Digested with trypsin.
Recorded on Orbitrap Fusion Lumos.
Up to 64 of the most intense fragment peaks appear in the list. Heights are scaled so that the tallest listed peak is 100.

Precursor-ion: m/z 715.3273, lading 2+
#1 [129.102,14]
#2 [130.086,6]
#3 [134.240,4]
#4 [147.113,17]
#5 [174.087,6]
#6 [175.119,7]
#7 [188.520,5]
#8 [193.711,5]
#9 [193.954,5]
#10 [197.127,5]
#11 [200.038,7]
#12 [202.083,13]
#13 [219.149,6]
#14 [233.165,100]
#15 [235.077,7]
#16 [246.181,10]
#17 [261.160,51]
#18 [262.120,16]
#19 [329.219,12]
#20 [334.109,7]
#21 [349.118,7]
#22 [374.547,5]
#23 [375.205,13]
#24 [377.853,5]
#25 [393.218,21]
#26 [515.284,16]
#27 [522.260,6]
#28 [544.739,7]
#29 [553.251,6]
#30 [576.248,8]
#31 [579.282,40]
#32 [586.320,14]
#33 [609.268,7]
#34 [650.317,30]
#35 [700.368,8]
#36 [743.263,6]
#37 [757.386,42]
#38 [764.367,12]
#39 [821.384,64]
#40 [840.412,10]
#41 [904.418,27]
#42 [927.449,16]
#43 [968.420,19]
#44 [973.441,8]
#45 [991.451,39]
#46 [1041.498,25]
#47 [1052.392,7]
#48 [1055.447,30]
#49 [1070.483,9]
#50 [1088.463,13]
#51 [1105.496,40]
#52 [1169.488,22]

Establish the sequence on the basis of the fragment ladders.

Converting the precursor at m/z 715.3273 (2+) to neutral mass gives 1428.640 Da.

From the C-terminus, the y series, with water plus one proton (19.018) as its origin:
y1 147.113: +128.095 = K
y2 246.181: +99.068 = V
y3 393.218: +147.037 = M(+15.99)
y4 522.260: +129.042 = E
y5 579.282: +57.022 = G
y6 650.317: +71.035 = A
y7 764.367: +114.050 = N
y8 821.384: +57.017 = G
y9 968.420: +147.036 = M(+15.99)
y10 1055.447: +87.027 = S
y11 1169.488: +114.041 = N
Delta mass, final y ion to intact peptide (MH+): 260.16 = a gap that could be F + L/I

The b series is read from the N-terminus and starts from a proton (1.007):
b2 261.160: +260.153 = a gap that could be F + L/I
b3 375.205: +114.045 = N
b5 609.268: +234.063 = a gap that could be C + M, or M(+15.99) + S

What the steps support is <260.153>NSM[Oxidation]GNAGEM[Oxidation]VK; they leave the rest open.

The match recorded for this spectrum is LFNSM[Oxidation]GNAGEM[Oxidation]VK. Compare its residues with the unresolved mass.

260.153 = LF (calculated 260.152)
Calculated mass 1428.638 Da; observed 1428.640 Da.

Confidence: confident
What each peak is:
- 129.10: y1-H2O
- 130.09: y1-NH3
- 147.11: y1
- 174.09: int NS-CO
- 202.08: int NS
- 233.17: a2
- 235.08: int SM[Oxidation]
- 246.18: y2
- 261.16: b2
- 262.12: int FN
- 329.22: y3-CH4SO
- 334.11: int GEM[Oxidation]
- 349.12: int NSM[Oxidation]
- 375.21: b3
- 393.22: y3
- 515.28: y5-CH4SO
- 522.26: y4
- 576.25: y11-H2O++
- 579.28: y5
- 586.32: y6-CH4SO
- 609.27: b5
- 650.32: y6
- 700.37: y7-CH4SO
- 757.39: y8-CH4SO
- 764.37: y7
- 821.38: y8
- 904.42: y9-CH4SO
- 968.42: y9
- 973.44: b10-CH4SO
- 991.45: y10-CH4SO
- 1055.45: y10
- 1105.50: y11-CH4SO
- 1169.49: y11